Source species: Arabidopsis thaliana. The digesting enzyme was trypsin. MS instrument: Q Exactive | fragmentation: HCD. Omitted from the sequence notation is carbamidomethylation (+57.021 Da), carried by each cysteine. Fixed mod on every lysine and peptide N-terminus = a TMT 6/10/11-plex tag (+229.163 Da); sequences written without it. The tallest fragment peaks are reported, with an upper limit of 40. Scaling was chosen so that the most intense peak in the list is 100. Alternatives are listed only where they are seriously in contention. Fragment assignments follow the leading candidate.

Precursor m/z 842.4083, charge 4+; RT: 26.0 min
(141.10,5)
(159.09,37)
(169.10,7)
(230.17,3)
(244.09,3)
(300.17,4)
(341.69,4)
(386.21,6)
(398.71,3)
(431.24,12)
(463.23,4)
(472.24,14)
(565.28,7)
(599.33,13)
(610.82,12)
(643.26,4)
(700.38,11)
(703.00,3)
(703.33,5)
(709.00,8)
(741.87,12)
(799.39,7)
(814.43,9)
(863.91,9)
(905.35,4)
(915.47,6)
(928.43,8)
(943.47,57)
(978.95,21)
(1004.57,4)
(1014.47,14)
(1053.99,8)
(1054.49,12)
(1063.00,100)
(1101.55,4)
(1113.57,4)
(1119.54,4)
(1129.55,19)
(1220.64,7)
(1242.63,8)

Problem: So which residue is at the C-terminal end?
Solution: R, arginine.

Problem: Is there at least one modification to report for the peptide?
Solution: Negative.

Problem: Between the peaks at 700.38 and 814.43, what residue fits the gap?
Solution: Spacing 114.05 -> asparagine (N), residue mass 114.04.

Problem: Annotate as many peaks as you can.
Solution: y3 386.21 | y7 1004.57 | y9 1220.64 | y9++ 610.82 | y11++ 741.87 | y12++ 799.39 | y13++ 863.91 | y14++ 928.43 | y15++ 978.95 | y16++ 1014.47 | y17++ 1063.00 | y17+++ 709.00 | y18++ 1119.54 | b2 431.24 | b4 599.33 | b5 700.38 | b6 814.43 | b7 943.47 | b8 1129.55 | b9 1242.63 | y17-H2O++ 1053.99 | y17-NH3++ 1054.49 | a7 915.47 | a8 1101.55 | internal PA-CO 141.10 | internal PA 169.10 | internal NE 244.09 | internal WI 300.17 | internal PATEED 643.26 | immonium W 159.09 | cleaved tag 230.17

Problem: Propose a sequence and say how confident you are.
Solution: SNPATNEWIPATEEDFDSESSSKPNR
Assignment confidence: 0.99